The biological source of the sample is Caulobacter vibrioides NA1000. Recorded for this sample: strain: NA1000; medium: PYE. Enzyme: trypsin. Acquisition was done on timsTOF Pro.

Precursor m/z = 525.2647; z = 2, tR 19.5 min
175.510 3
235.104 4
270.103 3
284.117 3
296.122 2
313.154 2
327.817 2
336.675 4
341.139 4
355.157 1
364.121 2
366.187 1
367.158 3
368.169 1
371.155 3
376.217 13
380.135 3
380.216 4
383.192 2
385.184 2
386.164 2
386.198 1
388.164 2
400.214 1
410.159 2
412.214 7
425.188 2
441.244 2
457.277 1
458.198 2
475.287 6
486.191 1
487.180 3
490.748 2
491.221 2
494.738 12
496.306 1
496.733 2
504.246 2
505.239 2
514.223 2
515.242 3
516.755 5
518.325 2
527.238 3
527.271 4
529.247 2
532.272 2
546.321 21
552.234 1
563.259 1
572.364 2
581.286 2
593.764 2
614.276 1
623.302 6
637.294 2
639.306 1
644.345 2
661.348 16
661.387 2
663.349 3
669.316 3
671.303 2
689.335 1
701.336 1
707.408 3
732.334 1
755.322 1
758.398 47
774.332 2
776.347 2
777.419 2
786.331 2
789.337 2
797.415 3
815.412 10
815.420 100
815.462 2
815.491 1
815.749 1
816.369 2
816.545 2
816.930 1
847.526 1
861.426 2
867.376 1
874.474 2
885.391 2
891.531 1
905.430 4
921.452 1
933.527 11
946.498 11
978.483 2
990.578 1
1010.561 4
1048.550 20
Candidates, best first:
* AYGPDAVSAAK (0.99)
Elemental formula: C46H72N12O16; Bonds covered: 7 of 10; Measured neutral mass: 1048.515 Da; Peptide ends: one end was not made by the enzyme; Order not fixed by the main ion series: S8-K11
Interpreted peaks: [(235.104, "b2"), (376.217, "y4"), (383.192, "internal PDAV"), (457.277, "y5-18"), (475.287, "y5"), (486.191, "b5-18"), (516.755, "parent-17^2"), (546.321, "y6"), (661.348, "y7"), (758.398, "y8"), (797.415, "y9-18"), (815.420, "y9"), (978.483, "y10")]